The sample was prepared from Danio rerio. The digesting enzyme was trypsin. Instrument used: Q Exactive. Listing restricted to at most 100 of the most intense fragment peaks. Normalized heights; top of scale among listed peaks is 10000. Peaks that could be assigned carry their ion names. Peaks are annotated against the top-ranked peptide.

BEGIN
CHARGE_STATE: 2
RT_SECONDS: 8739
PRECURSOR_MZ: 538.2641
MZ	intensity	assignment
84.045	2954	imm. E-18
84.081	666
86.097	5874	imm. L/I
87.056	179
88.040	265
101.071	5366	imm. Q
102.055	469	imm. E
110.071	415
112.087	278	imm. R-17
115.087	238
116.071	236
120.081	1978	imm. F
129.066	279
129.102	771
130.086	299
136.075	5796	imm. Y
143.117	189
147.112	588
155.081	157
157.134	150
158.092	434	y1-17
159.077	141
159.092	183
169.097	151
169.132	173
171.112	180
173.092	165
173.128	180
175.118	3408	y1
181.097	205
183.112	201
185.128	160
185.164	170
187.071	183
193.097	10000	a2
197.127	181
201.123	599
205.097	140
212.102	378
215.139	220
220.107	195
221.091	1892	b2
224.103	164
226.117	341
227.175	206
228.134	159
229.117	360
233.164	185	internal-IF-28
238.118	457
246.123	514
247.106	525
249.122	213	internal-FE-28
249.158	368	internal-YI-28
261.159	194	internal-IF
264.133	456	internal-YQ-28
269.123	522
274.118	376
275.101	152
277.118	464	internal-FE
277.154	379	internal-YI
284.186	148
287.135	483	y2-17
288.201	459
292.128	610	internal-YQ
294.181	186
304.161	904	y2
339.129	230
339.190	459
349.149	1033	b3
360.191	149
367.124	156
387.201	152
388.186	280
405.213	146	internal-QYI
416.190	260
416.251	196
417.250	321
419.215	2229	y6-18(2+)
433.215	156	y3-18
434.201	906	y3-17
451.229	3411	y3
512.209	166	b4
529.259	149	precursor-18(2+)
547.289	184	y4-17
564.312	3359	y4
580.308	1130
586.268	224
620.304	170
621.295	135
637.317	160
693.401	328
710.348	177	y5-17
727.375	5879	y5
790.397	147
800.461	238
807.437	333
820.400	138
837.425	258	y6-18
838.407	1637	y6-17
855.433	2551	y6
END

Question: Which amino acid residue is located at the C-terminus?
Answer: Arginine [R].

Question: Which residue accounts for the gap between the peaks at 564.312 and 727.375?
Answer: Delta = 163.063; match: tyrosine (Y) (residue mass 163.063).

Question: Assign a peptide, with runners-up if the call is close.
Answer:
1) GYQYIFER, probability 99%